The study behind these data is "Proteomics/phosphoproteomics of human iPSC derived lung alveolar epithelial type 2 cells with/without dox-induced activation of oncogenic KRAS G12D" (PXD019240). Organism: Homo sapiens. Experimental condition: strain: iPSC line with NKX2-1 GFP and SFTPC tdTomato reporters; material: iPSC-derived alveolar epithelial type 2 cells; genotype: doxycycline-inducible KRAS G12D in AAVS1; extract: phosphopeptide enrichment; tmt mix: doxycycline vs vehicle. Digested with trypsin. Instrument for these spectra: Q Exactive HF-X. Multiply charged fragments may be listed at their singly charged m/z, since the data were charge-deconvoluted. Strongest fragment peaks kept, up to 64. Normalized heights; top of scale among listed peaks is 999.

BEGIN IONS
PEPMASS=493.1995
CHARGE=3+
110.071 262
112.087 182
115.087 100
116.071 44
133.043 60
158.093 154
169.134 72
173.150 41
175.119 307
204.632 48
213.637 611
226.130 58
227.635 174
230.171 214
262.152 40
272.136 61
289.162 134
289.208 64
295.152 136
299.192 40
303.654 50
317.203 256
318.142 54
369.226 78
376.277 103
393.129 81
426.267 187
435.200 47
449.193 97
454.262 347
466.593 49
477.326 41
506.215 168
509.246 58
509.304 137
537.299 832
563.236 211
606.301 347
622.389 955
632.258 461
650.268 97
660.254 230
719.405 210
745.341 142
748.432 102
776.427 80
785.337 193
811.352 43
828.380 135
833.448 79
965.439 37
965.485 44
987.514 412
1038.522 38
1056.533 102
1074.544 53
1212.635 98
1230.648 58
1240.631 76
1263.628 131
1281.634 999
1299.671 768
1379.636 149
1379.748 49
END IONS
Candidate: (tmt)-SHT(ph)LS(ph)GGC(cam)GGR
Est. probability: 0.99
Elemental formula: C49[13C]4H91N18[15N]O24P2S; Theoretical neutral mass: 1476.5785 Da; Error: -1.2 ppm; Explained intensity: 37%; Bonds covered: 8 of 10; Species: Homo sapiens; Residues whose order the peaks leave open: L4-S5
Peak annotations:
- 175.119: y1
- 289.162: y3
- 449.193: y4
- 506.215: y5
- 563.236: y6
- 317.203: b1
- 454.262: b2
- 227.635: b2^2+
- 318.142: b3^2+
- 158.093: y1-17
- 272.136: y3-17
- 632.258: y7-98
- 745.341: y8-98
- 537.299: b3-98
- 289.208: a1
- 426.267: a2
- 110.071: imm. H
- 112.087: imm. R-17
- 133.043: imm. C(cam)
- 230.171: intact tag